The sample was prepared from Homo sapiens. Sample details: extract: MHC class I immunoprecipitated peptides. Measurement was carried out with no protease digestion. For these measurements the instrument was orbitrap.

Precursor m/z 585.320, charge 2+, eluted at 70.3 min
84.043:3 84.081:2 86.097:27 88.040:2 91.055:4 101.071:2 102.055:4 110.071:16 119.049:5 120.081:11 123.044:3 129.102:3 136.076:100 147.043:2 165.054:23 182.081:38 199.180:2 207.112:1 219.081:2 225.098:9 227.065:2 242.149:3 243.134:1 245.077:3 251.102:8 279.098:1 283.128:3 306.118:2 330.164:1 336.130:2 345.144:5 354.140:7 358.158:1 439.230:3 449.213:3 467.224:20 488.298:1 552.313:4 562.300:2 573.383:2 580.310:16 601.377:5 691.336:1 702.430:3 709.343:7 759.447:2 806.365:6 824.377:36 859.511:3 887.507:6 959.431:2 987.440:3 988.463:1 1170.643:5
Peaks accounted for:
84.043	imm(Q-NH3)
86.097	imm(L/I)
101.071	imm(Q)
120.081	imm(F)
136.076	imm(Y)
182.081	y(1)
283.128	y(2)
488.298	b(4)
573.383	a(5)
601.377	b(5)
702.430	b(6)
759.447	b(7)
859.511	a(8)
887.507	b(8)
Proposed peptide: RAFIITGQTY
Confidence: firm
Mods: none
Elemental formula: C54H84N14O15
Calculated monoisotopic mass: 1168.6241 Da
Intensity explained: 48%
Protein match: Adenylosuccinate lyase (ADSL, P30566)
Location: 234-243
Species: Homo sapiens